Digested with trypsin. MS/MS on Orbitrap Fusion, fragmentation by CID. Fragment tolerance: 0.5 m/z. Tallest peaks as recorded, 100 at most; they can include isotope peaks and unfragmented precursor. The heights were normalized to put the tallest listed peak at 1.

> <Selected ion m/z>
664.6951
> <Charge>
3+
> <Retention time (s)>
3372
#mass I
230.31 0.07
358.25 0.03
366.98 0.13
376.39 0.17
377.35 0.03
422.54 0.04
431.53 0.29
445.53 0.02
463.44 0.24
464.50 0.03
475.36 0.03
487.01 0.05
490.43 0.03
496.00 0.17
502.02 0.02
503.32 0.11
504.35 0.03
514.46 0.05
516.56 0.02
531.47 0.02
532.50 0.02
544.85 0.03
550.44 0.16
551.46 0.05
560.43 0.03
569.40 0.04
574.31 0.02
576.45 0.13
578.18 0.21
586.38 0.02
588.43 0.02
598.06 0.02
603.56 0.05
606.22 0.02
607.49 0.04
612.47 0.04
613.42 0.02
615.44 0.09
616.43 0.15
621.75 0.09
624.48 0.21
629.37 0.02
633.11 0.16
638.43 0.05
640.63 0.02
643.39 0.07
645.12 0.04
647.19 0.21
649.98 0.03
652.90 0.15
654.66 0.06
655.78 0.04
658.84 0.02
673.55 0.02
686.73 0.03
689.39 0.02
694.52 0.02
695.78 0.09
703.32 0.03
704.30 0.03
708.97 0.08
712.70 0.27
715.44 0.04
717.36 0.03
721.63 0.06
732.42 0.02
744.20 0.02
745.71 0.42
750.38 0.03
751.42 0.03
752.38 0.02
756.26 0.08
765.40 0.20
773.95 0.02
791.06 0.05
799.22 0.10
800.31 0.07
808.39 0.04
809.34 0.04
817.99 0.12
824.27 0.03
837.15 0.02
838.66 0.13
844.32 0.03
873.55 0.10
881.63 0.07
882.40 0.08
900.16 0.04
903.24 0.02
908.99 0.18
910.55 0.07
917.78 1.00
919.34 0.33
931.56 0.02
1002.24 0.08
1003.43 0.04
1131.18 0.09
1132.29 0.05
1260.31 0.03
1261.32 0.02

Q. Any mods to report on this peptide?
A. Yep: a TMT 6/10/11-plex tag on the N-terminus and a TMT 6/10/11-plex tag on K13.

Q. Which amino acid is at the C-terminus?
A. K, lysine.

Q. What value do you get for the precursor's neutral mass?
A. From (m/z − 1.00728) × 3 we get 1991.063 Da.

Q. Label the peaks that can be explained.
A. 376.39 y1 +K(+229.16); 463.44 y2 +S; 576.45 y3 +L; 366.98 y4^2+ +R; 431.53 y5^2+ +E; 496.00 y6^2+ +E; 560.43 y7^2+ +E; 624.48 y8^2+ +Q; 745.71 y10^2+ +LE; 838.66 y12^2+ +GE; 503.32 b3 +(+229.16)-SGE; 616.43 b4 +L; 873.55 b6 +EQ; 502.02 b7^2+ +E; 708.97 b10^2+ +EER; 765.40 b11^2+ +L; 615.44 y8-H2O^2+; 475.36 a3; 377.35 y1 iso1; 464.50 y2 iso1; 504.35 b3 iso1

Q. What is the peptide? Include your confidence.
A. (+229.16)-SGELEQEEERLSK(+229.16)
How sure: confident

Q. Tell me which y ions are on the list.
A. y1, y2, y3, y4, y5, y6, y7, y8, y10 and y12.

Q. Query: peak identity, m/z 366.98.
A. m/z 366.98 corresponds to y4^2+, i.e. the last 4 residues (RLSK), charge 2+.

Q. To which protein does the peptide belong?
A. Chromogranin-A (CHGA, P10645), residues 322 to 334.

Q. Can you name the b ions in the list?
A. b3, b4, b6, b7, b10 and b11.